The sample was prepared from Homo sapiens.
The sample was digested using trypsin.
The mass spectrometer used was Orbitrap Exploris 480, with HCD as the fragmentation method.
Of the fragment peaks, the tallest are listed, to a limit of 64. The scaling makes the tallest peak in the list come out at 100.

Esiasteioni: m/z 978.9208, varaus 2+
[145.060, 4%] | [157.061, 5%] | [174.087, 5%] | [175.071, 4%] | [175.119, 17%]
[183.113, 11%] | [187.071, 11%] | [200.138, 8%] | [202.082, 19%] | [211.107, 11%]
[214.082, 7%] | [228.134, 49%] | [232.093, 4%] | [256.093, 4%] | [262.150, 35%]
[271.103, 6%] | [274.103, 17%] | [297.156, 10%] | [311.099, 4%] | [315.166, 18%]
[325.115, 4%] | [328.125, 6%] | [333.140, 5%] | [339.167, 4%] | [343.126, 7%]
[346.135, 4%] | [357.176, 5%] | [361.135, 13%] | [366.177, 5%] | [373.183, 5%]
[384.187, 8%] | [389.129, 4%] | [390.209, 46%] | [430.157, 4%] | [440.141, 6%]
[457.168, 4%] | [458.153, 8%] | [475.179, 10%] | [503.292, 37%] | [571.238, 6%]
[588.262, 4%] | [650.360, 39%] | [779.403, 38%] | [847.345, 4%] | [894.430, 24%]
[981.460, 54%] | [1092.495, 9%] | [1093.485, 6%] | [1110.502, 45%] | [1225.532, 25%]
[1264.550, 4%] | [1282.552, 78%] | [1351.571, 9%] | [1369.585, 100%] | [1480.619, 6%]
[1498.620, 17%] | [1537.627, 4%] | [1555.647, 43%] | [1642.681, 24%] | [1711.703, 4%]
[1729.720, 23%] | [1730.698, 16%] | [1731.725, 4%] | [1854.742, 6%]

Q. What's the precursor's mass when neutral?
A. The m/z less the proton mass (1.00728), all multiplied by 2, is 1955.827 Da.

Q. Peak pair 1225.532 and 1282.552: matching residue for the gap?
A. Delta = 57.020; match: glycine (G) (residue mass 57.021).

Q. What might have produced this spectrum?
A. INSSGESGDESDEFLQSR
How sure: 99%

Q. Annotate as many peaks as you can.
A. 175.119 [y1], 262.150 [y2], 390.209 [y3], 503.292 [y4], 650.360 [y5], 779.403 [y6], 894.430 [y7], 981.460 [y8], 1110.502 [y9], 1225.532 [y10], 1282.552 [y11], 1369.585 [y12], 1498.620 [y13], 1555.647 [y14], 1642.681 [y15], 1729.720 [y16], 228.134 [b2], 315.166 [b3], 588.262 [b6], 847.345 [b9], 373.183 [y3-NH3], 1092.495 [y9-H2O], 1093.485 [y9-NH3], 1264.550 [y11-H2O], 1351.571 [y12-H2O], 1480.619 [y13-H2O], 1537.627 [y14-H2O], 1711.703 [y16-H2O], 211.107 [b2-NH3], 297.156 [b3-H2O], 384.187 [b4-H2O], 571.238 [b6-NH3], 200.138 [a2], 145.060 [SG internal], 157.061 [SS-H2O internal], 174.087 [NS-CO internal], 175.071 [SS internal], 187.071 [GE internal], 202.082 [NS internal], 214.082 [SSG-H2O internal], 232.093 [SSG internal], 256.093 [SGE-H2O internal], 274.103 [SGE internal], 346.135 [NSSG internal], 361.135 [SSGE internal], 389.129 [ESGD internal]

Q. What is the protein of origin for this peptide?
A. Eukaryotic translation initiation factor 5B (EIF5B, O60841), residues 180 to 197.